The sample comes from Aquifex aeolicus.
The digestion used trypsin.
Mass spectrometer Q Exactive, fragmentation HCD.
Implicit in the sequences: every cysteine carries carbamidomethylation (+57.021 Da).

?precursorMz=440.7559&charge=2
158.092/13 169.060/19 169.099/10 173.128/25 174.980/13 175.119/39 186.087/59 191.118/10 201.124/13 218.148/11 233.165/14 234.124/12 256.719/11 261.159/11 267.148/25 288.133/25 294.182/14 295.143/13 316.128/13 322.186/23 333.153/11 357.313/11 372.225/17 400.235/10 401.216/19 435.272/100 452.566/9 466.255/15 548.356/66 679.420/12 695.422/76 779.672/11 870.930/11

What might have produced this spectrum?
ANFLLFR, 0.99

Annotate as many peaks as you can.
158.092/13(a2) 169.060/19(b2-NH3) 169.099/10(?) 173.128/25(?) 174.980/13(?) 175.119/39(y1) 186.087/59(b2) 191.118/10(?) 201.124/13(?) 218.148/11(?) 233.165/14(internal FL-CO) 234.124/12(?) 256.719/11(?) 261.159/11(internal FL) 267.148/25(?) 288.133/25(?) 294.182/14(?) 295.143/13(?) 316.128/13(b3-NH3) 322.186/23(y2) 333.153/11(b3) 357.313/11(?) 372.225/17(?) 400.235/10(?) 401.216/19(?) 435.272/100(y3) 452.566/9(?) 466.255/15(?) 548.356/66(y4) 679.420/12(?) 695.422/76(y5) 779.672/11(?) 870.930/11(?)

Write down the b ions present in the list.
b2 and b3.

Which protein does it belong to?
Histidinol-phosphate aminotransferase (hisC, O67857), residues 288 to 294.

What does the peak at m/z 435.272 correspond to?
That's y3 at m/z 435.272, in other words the last 3 residues (LFR), charge 1+.